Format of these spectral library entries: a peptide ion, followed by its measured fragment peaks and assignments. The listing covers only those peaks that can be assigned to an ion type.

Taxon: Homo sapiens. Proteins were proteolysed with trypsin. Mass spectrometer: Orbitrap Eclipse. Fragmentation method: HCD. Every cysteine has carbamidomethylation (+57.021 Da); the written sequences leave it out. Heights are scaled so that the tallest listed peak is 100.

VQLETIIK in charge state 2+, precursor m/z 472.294
129.102 : 20 [y1-H2O]
130.086 : 15 [y1-NH3]
147.112 : 28 [y1]
197.128 : 10 [internal-TI-H2O]
200.139 : 5 [a2]
211.107 : 29 [b2-NH3]
215.139 : 8 [internal-TI]
228.134 : 45 [b2]
243.134 : 10 [internal-LE]
260.196 : 22 [y2]
326.170 : 13 [internal-LET-H2O]
344.182 : 25 [internal-LET]
373.280 : 7 [y3]
413.754 : 27 [y7-H2O++]
457.265 : 16 [internal-LETI]
474.328 : 25 [y4]
603.370 : 28 [y5]
716.453 : 100 [y6]
826.499 : 4 [y7-H2O]
827.486 : 40 [y7-NH3]
844.508 : 26 [y7]
ID confidence: 0.99

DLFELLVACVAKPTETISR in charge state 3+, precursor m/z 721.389
120.081 : 83 [immonium F]
133.044 : 6 [immonium C(cam)]
175.119 : 6 [y1]
200.139 : 11 [internal-AK]
201.123 : 100 [a2]
215.138 : 5 [internal-TI]
227.175 : 11 [internal-LL]
229.118 : 48 [b2]
232.075 : 9 [internal-AC]
243.133 : 14 [internal-EL]
249.123 : 15 [internal-FE-CO]
277.118 : 41 [internal-FE]
331.146 : 17 [internal-VAC]
356.219 : 11 [internal-ELL]
376.187 : 21 [b3]
390.200 : 27 [internal-LFE]
459.235 : 6 [internal-CVAK]
466.260 : 7 [y8++]
476.282 : 6 [y4]
505.229 : 19 [b4]
618.315 : 10 [b5]
631.336 : 18 [y11++]
666.848 : 42 [y12++]
716.380 : 52 [y13++]
772.927 : 47 [y14++]
803.422 : 98 [y7]
829.467 : 48 [y15++]
893.993 : 32 [y16++]
931.522 : 35 [y8]
967.521 : 22 [y17++]
1002.554 : 47 [y9]
1101.620 : 17 [y10]
1261.665 : 24 [y11]
1332.693 : 33 [y12]
1431.775 : 9 [y13]
ID confidence: 0.99

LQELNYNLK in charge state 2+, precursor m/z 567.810
129.102 : 20 [y1-H2O]
130.086 : 7 [y1-NH3]
136.076 : 18 [immonium Y]
147.113 : 17 [y1]
214.154 : 8 [a2]
225.123 : 29 [b2-NH3]
228.135 : 9 [internal-LN]
242.149 : 53 [b2]
260.197 : 11 [y2]
278.112 : 17 [internal-NY]
339.167 : 8 [internal-ELN-H2O]
357.173 : 9 [internal-ELN]
371.190 : 11 [b3]
374.240 : 21 [y3]
392.156 : 5 [internal-NYN]
502.265 : 30 [y8-H2O++]
505.236 : 8 [internal-LNYN]
537.299 : 25 [y4]
634.311 : 10 [y5-NH3]
651.344 : 40 [y5]
764.434 : 45 [y6]
858.406 : 10 [b7-NH3]
875.464 : 21 [y7-H2O]
893.471 : 100 [y7]
1004.493 : 37 [y8-NH3]
1021.528 : 13 [y8]
ID confidence: 0.99

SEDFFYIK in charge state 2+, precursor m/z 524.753
120.081 : 53 [immonium F]
129.102 : 47 [y1-H2O]
130.086 : 13 [y1-NH3]
136.076 : 20 [immonium Y]
147.113 : 28 [y1]
189.086 : 100 [a2]
217.081 : 38 [b2]
260.197 : 23 [y2]
410.170 : 53 [internal-DFF]
423.259 : 29 [y3]
570.327 : 23 [y4]
573.235 : 10 [internal-DFFY]
717.399 : 22 [y5]
832.421 : 58 [y6]
961.469 : 10 [y7]
ID confidence: 0.99

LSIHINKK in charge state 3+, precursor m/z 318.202
129.102 : 46 [y1-H2O]
130.086 : 24 [y1-NH3]
147.113 : 34 [y1]
173.128 : 100 [a2]
223.156 : 11 [internal-IH-CO]
243.146 : 10 [internal-NK]
251.150 : 27 [internal-IH]
311.689 : 14 [y5-NH3++]
320.201 : 97 [y5++]
338.183 : 33 [internal-SIH]
365.196 : 10 [internal-HIN]
376.742 : 18 [y6++]
389.251 : 15 [y3]
420.259 : 69 [y7++]
451.263 : 12 [b4]
493.286 : 16 [internal-HINK]
502.336 : 42 [y4]
639.397 : 60 [y5]
ID confidence: 0.99